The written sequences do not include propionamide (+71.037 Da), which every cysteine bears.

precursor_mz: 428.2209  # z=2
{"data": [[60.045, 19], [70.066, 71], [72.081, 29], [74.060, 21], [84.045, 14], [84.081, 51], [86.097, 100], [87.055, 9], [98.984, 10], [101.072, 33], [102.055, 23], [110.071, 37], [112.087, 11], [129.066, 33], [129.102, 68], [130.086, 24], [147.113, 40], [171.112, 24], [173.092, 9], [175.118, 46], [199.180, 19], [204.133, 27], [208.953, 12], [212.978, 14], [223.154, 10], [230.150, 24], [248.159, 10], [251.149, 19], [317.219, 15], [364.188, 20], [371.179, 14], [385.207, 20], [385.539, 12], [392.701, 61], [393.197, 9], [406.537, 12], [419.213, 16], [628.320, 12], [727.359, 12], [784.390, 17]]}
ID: AGGDTHLGK (98%)
Chemical formula: C35H58N12O13
Calculated mass: 854.4246 Da
Precursor error: +3.1 ppm
Explained intensity: 61%
Backbone bonds with an ion: 5 of 8
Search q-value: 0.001
Protein: TBC1 domain family member 9B (TBC1D9B, A7MBG5)
Taxon: Bos taurus
Order not fixed by the main ion series: G3-H6
Peak assignments: 74.060 imm T | 84.081 imm K-NH3 | 86.097 imm L/I | 101.072 a2 | 110.071 imm H | 129.066 b2 | 129.102 y1-H2O | 130.086 y1-NH3 | 147.113 y1 | 171.112 int(LG) | 204.133 y2 | 223.154 int(HL-CO) | 251.149 int(HL) | 317.219 y3 | 364.188 y7²⁺ | 392.701 y8²⁺ | 419.213 prec-H2O²⁺ | 727.359 y7 | 784.390 y8

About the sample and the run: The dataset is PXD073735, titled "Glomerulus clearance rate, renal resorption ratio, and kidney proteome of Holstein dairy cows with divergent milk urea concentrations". Material from Bos taurus was analysed. Recorded for this sample: strain: German Holstein; material: kidney cortex and medulla; medium: total mixed ration, 15% crude protein. Digestion protease: trypsin. Tandem mass spectra were obtained on Q Exactive HF.